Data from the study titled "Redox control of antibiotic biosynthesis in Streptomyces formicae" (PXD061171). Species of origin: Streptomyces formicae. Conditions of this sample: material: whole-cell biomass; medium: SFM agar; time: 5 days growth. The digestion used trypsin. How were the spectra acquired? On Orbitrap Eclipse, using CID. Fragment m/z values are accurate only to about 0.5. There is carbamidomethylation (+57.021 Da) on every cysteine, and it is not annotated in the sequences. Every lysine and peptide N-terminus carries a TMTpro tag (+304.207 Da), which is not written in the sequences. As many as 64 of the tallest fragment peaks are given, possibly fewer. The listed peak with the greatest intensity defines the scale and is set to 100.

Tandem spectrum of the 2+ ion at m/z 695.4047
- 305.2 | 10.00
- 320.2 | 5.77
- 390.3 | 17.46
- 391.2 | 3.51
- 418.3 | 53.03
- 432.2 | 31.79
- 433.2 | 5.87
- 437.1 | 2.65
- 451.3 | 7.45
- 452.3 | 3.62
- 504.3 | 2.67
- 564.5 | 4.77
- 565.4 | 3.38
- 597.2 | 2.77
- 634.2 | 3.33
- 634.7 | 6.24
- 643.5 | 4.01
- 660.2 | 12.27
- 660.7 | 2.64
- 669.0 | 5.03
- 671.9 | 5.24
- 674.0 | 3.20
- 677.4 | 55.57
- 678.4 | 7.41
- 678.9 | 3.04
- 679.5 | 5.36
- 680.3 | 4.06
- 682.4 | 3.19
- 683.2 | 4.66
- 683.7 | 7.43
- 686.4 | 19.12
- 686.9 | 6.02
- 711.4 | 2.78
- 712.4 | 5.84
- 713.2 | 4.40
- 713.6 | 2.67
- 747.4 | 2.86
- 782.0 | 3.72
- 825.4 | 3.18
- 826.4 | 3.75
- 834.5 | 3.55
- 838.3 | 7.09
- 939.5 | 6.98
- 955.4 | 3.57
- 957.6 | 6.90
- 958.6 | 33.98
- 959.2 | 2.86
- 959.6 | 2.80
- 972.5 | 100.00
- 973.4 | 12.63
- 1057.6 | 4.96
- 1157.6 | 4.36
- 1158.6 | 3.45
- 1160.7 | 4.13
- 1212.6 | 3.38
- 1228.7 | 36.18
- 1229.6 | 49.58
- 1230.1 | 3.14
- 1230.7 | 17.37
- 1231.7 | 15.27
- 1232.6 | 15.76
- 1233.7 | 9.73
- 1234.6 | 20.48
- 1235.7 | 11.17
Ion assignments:
- 432.2: y4
- 634.2: y6
- 747.4: y7
- 972.5: y9
- 418.3: b1
- 643.5: b3
- 958.6: b6
- 1057.6: b7
- 955.4: y9-NH3
- 825.4: b5-H2O
- 826.4: b5-NH3
- 390.3: a1
- 686.4: parent-H2O^2
- 433.2: y4 M+1
- 973.4: y9 M+1
Proposed sequence: LPQLSDVSAR
P(correct): 0.98
Close rivals: none close
PTMs: only the fixed ones | Formula: C54[13C]7H105N15[15N]2O19 | Cleavages seen: 5 of 9 | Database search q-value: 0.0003 | Measured neutral mass: 1388.795 Da | Residues whose order the peaks leave open: P2-Q3, S5-D6, S8-R10